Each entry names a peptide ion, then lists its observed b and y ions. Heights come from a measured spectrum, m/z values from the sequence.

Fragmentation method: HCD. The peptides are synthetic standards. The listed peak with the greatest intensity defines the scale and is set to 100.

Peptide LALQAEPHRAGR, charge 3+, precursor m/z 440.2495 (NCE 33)
175.119 7 y1
185.128 29 b2
230.143 1 y4^2
232.140 2 y2
298.213 2 b3
298.672 2 y5^2
303.178 5 y3
347.199 54 y6^2
411.720 8 y7^2
426.271 1 b4
447.239 72 y8^2
459.279 1 y4
511.268 76 y9^2
567.810 100 y10^2
596.338 1 y5
603.329 69 y11^2
693.390 7 y6
822.433 1 y7
893.470 2 y8

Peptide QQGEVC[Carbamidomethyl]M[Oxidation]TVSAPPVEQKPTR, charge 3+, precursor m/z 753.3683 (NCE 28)
175.119 5 y1
257.124 2 b2
373.219 2 y3
477.772 3 y8^2
501.314 3 y4
526.298 100 y9^2
561.817 15 y10^2
605.333 13 y11^2
654.867 4 y12^2
705.391 8 y13^2
778.909 10 y14^2
857.484 3 y7
858.924 28 y15^2
908.458 12 y16^2
954.537 17 y8
1001.490 19 y18^2
1051.589 51 y9
1122.627 4 y10
1209.659 21 y11

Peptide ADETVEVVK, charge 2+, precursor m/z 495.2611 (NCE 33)
147.113 75 y1
187.071 100 b2
246.181 28 y2
316.114 17 b3
345.250 29 y3
474.292 32 y4
573.361 51 y5
674.408 87 y6
803.451 76 y7
918.478 29 y8

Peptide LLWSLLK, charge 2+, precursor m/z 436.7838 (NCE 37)
147.113 66 y1
227.175 28 b2
260.197 100 y2
373.281 42 y3
413.255 2 b3
460.313 77 y4
500.287 14 b4
613.371 2 b5
646.392 80 y5
759.476 21 y6